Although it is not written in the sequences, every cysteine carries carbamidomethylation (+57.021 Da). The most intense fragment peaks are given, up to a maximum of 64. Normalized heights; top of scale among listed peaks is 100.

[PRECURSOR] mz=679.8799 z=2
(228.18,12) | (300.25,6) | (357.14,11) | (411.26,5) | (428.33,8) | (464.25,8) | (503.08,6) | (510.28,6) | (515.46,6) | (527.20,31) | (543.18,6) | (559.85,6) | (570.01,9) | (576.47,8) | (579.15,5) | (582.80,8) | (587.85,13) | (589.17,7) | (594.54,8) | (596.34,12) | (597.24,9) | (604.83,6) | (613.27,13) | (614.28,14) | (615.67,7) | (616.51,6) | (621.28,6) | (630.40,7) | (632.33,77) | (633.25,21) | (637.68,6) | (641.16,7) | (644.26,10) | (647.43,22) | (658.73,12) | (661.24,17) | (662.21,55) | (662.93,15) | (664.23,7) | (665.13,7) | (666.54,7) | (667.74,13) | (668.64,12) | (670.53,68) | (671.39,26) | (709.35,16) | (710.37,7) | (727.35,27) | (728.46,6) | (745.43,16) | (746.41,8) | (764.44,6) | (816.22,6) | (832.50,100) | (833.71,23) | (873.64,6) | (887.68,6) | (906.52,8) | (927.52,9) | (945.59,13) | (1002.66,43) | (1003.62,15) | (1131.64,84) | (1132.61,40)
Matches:
- VQEGISIPVSTTK	99%
Intensity explained: 60%; Source protein: Mg-protoporphyrin IX chelatase (KP509_35G036500, A0A8T2QFQ5); Location: 164-176; Protein's organism: Ceratopteris richardii; Neutral mass: 1357.745 Da
Annotation: b2 (228.18) | b3 (357.14) | b5-NH3 (510.28) | b5 (527.20) | b6-H2O (596.34) | b6 (614.28) | y12 2+ (630.40) | y6 (632.33) | y6 13C (633.25) | precursor-H2O 2+ (670.53) | b7-H2O (709.35) | b7 (727.35) | y7 (745.43) | y7 13C (746.41) | y8 (832.50) | b9-NH3 (906.52) | y9-H2O (927.52) | y9 (945.59) | y10 (1002.66) | y10 13C (1003.62) | y11 (1131.64) | y11 13C (1132.61)

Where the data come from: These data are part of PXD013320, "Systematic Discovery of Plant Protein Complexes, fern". Species: Ceratopteris richardii. Experimental condition: run type: fraction series; material: frond extract; extract: native extract, size exclusion chromatography. Enzymatic digestion was performed using trypsin. Acquisition instrument: Orbitrap Fusion. Fragment masses are of low resolution, good to about 0.5 m/z.